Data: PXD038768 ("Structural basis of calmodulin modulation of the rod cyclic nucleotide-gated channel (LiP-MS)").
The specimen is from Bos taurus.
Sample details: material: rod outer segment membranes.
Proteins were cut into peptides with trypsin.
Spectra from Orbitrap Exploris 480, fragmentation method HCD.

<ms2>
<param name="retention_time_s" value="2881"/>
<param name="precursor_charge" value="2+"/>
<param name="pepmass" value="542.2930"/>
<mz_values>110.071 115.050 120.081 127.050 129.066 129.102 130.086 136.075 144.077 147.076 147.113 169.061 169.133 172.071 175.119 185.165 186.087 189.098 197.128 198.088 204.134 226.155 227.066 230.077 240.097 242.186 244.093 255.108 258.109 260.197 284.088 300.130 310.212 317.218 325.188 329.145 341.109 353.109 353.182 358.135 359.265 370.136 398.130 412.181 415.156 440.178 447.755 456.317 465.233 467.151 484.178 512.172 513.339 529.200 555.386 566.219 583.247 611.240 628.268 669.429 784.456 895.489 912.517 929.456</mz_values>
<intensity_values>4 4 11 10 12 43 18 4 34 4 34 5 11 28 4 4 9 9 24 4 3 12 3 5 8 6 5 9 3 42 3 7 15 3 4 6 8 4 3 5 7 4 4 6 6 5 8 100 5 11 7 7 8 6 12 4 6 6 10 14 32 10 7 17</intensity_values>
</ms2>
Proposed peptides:
* (cam)-GGQDNVPVLK, probability 80%
Identified fragments: b1 = 115.05; y1-H2O = 129.10; y1-NH3 = 130.09; a2 = 144.08; y1 = 147.11; internal-VP-CO = 169.13; b2 = 172.07; internal-GQ = 186.09; internal-VP = 197.13; internal-DN = 230.08; y2-H2O = 242.19; internal-QD = 244.09; y2 = 260.20; b3 = 300.13; internal-PVL = 310.21; internal-DNV = 329.15; internal-QDN = 358.14; y3 = 359.27; b4-NH3 = 398.13; b4 = 415.16; y8-H2O^2+ = 447.76; y4 = 456.32; b5-NH3 = 512.17; b5 = 529.20; y5 = 555.39; b6-NH3 = 611.24; b6 = 628.27; y6 = 669.43; y7 = 784.46; y8-NH3 = 895.49; y8 = 912.52